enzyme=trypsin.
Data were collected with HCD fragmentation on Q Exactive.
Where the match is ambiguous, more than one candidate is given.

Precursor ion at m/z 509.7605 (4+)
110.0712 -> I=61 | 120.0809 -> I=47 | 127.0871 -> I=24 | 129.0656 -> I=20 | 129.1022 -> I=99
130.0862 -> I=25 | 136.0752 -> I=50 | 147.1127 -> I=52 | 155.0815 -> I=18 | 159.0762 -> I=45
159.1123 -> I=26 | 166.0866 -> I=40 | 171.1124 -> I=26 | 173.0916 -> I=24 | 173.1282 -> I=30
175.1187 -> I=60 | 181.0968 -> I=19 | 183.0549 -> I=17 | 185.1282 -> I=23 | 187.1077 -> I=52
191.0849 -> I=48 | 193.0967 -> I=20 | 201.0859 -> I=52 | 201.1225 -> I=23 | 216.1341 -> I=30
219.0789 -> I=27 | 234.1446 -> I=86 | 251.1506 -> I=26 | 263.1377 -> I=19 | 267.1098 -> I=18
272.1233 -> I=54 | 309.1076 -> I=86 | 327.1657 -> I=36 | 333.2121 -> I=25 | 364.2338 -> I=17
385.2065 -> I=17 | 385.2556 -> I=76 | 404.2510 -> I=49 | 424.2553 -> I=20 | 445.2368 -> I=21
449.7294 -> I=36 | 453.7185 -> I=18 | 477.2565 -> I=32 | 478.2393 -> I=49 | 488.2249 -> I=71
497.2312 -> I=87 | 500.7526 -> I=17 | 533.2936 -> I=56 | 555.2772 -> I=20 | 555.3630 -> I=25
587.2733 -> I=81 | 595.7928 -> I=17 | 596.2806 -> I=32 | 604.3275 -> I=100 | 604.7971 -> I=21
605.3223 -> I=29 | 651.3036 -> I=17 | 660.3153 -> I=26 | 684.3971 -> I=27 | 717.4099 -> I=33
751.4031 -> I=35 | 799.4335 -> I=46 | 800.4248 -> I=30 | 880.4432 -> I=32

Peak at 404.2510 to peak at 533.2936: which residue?
gap=129.0426; residue=glutamate (E); residue mass=129.0426

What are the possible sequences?
VSLHM(+15.99)HQGSPTQIAEAVSK (confidence 0.99)

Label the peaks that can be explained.
110.0712 (Imm-H); 129.1022 (y1-H2O); 130.0862 (y1-NH3); 147.1127 (y1); 159.1123 (a2); 187.1077 (b2); 216.1341 (y2-H2O); 234.1446 (y2); 272.1233 (int. AEA); 327.1657 (int. PTQ); 333.2121 (y3); 385.2065 (int. IAEA); 404.2510 (y4); 453.7185 (b8²⁺); 478.2393 (b13³⁺); 488.2249 (b9-H2O²⁺); 497.2312 (b9²⁺); 533.2936 (y5); 587.2733 (b11-H2O²⁺); 596.2806 (b11²⁺); 604.3275 (y6); 651.3036 (b12-H2O²⁺); 660.3153 (b12²⁺); 717.4099 (y7)

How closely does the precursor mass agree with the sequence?
Taking 509.7612 as the calculated m/z, the error equals -1.4 ppm.

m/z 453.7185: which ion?
Peak at m/z 453.7185, assigned b8²⁺: the first 8 residues (VSLHMHQG), charge 2+.